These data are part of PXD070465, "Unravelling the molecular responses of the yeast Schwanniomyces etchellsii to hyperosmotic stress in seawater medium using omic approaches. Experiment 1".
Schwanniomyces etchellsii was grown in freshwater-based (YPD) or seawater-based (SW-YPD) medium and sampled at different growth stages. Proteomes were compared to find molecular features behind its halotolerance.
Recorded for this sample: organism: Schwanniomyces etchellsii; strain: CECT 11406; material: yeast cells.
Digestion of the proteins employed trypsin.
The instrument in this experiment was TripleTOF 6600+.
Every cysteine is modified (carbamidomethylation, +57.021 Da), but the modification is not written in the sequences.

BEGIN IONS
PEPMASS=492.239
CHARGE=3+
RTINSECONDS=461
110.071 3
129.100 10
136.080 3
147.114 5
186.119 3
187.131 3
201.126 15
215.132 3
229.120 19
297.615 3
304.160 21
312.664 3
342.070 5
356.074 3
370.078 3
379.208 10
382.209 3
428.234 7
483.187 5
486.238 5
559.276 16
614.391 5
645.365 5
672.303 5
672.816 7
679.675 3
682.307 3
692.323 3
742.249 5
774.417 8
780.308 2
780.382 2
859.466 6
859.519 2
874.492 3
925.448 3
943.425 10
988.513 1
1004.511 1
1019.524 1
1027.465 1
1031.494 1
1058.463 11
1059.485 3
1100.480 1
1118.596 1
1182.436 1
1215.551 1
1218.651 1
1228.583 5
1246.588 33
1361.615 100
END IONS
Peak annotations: 1361.615 is y11; 1246.588 is y10; 304.160 is y2; 229.120 is b2; 559.276 is y9²⁺; 201.126 is a2; 943.425 is b8; 859.466 is y7; 486.238 is p-H2O³⁺; 672.303 is y11-H2O²⁺; 1228.583 is y10-H2O; 988.513 is y8
Ranking:
* IDEEEQAKIDER, 0.99
Formula: C60H99N17O26 | Matched intensity: 61% | Bonds covered: 7 of 11 | Precursor neutral mass: 1473.695 Da